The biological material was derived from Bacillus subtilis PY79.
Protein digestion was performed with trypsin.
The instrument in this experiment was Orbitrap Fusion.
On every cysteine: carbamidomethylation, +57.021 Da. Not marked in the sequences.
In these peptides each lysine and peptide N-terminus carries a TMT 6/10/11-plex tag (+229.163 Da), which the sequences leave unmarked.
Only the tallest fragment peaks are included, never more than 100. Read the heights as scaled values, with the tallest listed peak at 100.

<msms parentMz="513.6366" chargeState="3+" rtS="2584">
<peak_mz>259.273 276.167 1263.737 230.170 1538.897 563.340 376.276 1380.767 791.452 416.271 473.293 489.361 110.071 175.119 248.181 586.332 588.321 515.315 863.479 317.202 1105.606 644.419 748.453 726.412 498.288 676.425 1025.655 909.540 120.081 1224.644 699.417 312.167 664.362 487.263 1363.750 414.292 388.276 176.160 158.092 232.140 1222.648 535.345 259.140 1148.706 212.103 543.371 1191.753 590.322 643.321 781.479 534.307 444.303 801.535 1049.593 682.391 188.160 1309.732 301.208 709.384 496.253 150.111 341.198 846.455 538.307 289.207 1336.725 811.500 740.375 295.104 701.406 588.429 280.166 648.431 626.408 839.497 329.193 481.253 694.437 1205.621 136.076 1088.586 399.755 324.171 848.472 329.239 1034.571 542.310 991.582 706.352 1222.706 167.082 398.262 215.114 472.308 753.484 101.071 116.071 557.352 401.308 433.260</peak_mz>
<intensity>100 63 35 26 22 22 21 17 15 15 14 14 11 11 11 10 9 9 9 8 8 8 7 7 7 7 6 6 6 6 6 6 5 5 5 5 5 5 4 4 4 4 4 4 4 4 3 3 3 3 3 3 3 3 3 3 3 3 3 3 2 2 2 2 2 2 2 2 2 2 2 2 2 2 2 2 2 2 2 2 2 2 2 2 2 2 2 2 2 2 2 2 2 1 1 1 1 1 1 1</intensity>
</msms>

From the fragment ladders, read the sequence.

The precursor m/z of 513.6366 at charge 3+ translates to a neutral mass of 1537.888 Da.

y-ion ladder, read starting at the C-terminus, from H2O plus a proton (19.018):
y1 175.119: +156.101 = R
y2 276.167: +101.048 = T
y4 748.453: +472.286 = a gap (could be D + K(+229.16), in either order)
y5 863.479: +115.026 = tentatively D
y ion 1222.706: +359.227 = a gap, left open
Gap from the last y ion to MH+: 316.19 = S with the terminal +229.16

Starting from a proton (1.007), the b series reads from the N-terminus:
b1 317.202: +316.195 = S with the terminal +229.16
b2 416.271: +99.069 = V
b3 563.340: +147.069 = F
b4 676.425: +113.085 = L/I
b5 791.452: +115.027 = tentatively D
b6 1148.706: +357.254 = K(+229.16)
b7 1263.737: +115.031 = D
Gap between the last b ion and the whole peptide (MH+, less water): 257.15 = a gap (could be R + T, in either order)

Partial sequence: SVFL<gap 115.027>KDTR. L = Leu or Ile.

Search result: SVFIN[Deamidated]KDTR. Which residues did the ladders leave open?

The gap of 115.027 is N[Deamidated], calculated 115.027.
Its calculated mass is 1537.887 Da, and the precursor gives 1537.888.

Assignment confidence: secure
Explained peaks:
276.167,y2
1263.737,b7
230.170,tag ion
1538.897,precursor
563.340,b3
791.452,b5
416.271,b2
175.119,y1
588.321,internal N[Deamidated]KD
863.479,y5
317.202,b1
748.453,y4
676.425,b4
120.081,F immonium
388.276,a2
158.092,y1-17
535.345,a3
259.140,y2-17
1148.706,b6
846.455,y5-17
289.207,a1
701.406,internal IN[Deamidated]KD
648.431,a4
1222.706,y8
398.262,b2-18